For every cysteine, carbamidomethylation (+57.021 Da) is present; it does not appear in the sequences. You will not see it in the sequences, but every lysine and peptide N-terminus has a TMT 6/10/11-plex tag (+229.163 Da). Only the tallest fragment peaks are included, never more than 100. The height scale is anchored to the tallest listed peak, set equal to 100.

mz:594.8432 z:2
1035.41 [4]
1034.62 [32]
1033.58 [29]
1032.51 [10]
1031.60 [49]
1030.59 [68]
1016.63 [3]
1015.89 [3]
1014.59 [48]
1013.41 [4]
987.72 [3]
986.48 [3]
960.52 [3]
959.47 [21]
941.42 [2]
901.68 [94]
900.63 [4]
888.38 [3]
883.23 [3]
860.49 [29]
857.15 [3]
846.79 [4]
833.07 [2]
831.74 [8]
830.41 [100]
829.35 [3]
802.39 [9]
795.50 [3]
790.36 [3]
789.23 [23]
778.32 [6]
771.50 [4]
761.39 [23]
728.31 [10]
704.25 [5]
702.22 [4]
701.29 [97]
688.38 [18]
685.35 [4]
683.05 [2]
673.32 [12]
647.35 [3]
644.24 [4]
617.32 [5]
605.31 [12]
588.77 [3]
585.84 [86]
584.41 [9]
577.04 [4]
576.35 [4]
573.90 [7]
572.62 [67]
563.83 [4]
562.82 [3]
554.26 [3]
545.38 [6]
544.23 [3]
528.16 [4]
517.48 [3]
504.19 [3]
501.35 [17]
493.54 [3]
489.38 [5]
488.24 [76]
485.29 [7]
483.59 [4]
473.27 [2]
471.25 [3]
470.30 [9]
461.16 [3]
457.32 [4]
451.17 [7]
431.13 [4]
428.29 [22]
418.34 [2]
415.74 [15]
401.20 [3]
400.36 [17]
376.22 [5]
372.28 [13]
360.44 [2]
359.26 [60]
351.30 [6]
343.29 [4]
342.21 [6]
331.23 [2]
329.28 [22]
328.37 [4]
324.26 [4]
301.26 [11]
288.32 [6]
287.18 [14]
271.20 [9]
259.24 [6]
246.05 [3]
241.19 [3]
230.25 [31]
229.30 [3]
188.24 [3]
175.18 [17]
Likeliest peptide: GLTAEEAIR
P(correct): 99%
Modifications: only the fixed ones | Theoretical neutral mass: 1187.6713 Da | Mass error: +0.5 ppm | Species: Paratrimastix pyriformis | Residues whose order the peaks leave open: none
Explained peaks: 175.18: y1, 259.24: a1, 271.20: y2-17, 287.18: b1, 342.21: y3-17, 359.26: y3, 360.44: y3 isotope, 372.28: a2, 400.36: b2, 401.20: b2 isotope, 470.30: y4-18, 473.27: a3, 488.24: y4, 489.38: y4 isotope, 501.35: b3, 572.62: b4, 585.84: prec-18(2+), 617.32: y5, 688.38: y6, 701.29: b5, 702.22: b5 isotope, 771.50: y7-18, 789.23: y7, 790.36: y7 isotope, 830.41: b6, 901.68: b7, 1014.59: b8

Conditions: Material from Paratrimastix pyriformis was analysed. Conditions of this sample: material: cells; tmt channels: differential centrifugation subcellular fractions (LOPIT). Digestion enzyme: trypsin. These are CID spectra acquired on Orbitrap Fusion. Expect fragment mass errors of up to 0.5 m/z.